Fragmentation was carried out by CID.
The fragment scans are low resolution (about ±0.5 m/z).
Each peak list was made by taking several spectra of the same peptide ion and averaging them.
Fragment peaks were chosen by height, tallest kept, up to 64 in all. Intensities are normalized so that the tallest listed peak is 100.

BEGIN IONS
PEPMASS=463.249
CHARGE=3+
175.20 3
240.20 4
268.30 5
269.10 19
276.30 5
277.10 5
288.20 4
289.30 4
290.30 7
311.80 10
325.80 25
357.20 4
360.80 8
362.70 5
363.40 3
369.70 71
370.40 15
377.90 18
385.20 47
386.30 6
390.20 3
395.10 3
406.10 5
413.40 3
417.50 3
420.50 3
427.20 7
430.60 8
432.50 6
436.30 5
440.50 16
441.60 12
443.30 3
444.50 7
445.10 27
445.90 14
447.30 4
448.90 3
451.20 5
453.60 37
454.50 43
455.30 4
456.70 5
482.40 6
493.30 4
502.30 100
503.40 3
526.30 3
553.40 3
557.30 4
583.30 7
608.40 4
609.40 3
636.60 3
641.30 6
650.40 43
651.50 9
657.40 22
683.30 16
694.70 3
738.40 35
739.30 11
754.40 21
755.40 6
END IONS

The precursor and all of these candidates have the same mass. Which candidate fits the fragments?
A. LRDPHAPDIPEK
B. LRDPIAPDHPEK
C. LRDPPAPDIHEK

Answer: C (LRDPPAPDIHEK).

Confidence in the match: 99%
Peak annotations: y_2+ 276.30 | b_6++ 325.80 | a_3+ 357.20 | y_6++ 369.70 | b_3+ 385.20 | b_3+ M+1 386.30 | y_8++ 453.60 | b_4+ 482.40 | y_9++ 502.30 | y_4+ 526.30 | y_5+ 641.30 | b_6+ 650.40 | b_6+ M+1 651.50 | y_6+ 738.40 | y_6+ M+1 739.30